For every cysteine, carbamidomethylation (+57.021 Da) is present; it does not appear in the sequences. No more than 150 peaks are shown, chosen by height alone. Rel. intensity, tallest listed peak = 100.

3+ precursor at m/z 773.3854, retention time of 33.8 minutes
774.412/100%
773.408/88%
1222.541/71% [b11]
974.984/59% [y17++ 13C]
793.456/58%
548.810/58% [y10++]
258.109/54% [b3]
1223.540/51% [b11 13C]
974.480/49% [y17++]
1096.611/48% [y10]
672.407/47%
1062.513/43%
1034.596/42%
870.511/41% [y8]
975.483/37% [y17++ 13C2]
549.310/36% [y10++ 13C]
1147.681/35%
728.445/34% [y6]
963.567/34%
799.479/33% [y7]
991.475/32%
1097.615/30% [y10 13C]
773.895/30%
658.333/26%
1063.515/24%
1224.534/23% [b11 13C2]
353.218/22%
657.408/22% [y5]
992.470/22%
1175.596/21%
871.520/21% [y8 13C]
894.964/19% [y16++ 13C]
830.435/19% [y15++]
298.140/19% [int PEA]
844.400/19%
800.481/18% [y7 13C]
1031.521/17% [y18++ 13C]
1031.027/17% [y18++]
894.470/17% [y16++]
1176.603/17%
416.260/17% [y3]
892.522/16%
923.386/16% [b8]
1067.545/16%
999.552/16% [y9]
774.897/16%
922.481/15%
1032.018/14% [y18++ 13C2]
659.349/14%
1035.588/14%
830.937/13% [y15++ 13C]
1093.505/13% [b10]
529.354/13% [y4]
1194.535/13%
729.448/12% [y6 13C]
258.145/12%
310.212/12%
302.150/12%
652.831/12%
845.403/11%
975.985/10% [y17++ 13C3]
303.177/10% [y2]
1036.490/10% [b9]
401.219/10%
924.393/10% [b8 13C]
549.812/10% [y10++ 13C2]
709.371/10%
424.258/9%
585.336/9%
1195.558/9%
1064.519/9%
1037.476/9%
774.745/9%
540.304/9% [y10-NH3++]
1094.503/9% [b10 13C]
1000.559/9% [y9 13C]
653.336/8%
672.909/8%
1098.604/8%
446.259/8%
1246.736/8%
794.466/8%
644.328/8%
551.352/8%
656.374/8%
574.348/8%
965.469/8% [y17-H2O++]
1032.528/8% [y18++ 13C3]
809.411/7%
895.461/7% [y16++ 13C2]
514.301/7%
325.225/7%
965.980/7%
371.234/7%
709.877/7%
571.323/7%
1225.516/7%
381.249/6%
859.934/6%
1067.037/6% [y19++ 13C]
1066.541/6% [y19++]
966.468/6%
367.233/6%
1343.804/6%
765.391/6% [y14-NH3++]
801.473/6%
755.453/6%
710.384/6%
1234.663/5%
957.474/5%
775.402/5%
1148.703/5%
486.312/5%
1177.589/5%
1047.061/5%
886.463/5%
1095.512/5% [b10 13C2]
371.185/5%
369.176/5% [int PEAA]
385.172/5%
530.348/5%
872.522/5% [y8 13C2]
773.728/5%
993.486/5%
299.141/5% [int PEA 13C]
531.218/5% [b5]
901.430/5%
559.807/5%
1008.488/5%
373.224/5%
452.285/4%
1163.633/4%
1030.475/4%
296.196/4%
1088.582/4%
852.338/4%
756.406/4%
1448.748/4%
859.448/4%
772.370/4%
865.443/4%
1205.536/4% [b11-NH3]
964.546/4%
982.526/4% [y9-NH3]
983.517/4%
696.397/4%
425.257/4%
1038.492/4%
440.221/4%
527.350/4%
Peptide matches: {"DAALCQLELGEPEAAAQLLQR with a sodium ion in place of a proton (+21.982 Da); the site is not settled": 0.90}
Observed mass: 2317.134 Da

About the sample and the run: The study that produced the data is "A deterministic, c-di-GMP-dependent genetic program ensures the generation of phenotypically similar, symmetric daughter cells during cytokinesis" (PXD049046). The origin of the sample is Myxococcus xanthus. Proteins were digested with trypsin. These are HCD spectra acquired on Orbitrap Exploris 480.